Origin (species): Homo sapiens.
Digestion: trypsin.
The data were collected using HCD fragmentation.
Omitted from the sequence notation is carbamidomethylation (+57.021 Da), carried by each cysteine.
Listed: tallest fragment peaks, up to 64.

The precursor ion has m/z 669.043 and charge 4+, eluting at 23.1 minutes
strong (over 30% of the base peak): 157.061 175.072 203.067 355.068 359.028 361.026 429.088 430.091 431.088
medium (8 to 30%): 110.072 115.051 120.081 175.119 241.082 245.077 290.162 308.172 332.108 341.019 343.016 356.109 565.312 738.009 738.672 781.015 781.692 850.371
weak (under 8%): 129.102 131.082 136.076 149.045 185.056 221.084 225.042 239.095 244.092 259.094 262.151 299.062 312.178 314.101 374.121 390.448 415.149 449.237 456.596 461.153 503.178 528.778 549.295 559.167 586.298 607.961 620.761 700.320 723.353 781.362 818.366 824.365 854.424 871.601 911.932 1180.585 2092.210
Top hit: SDEEDFQDEYKTEVPHHHHHR with an M+1 precursor (80%); alternatively SDEEDFQ[+0.9840]DEYKTEVPHHHHHR (5%)
Either deamidation, or the instrument picked a heavier isotope.
Protein: Sarcoplasmic reticulum histidine-rich calcium-binding protein (HRC, P23327)
Protein positions: 401-421
Species: Homo sapiens
Precursor neutral mass: 2672.143 Da (M+1 peak)
What each peak is, assuming the first: 110.072 is imm(H) | 120.081 is imm(F) | 136.076 is imm(Y) | 175.072 is a2 | 175.119 is y1 | 185.056 is b2-H2O | 203.067 is b2 | 312.178 is y2 | 314.101 is b3-H2O | 332.108 is b3 | 356.109 is internal-DEE-H2O | 374.121 is internal-DEE | 449.237 is y3 | 461.153 is b4 | 528.778 is y8++ | 586.298 is y4 | 607.961 is y14+++ | 723.353 is y5 | 738.009 is y17+++ | 781.015 is y18+++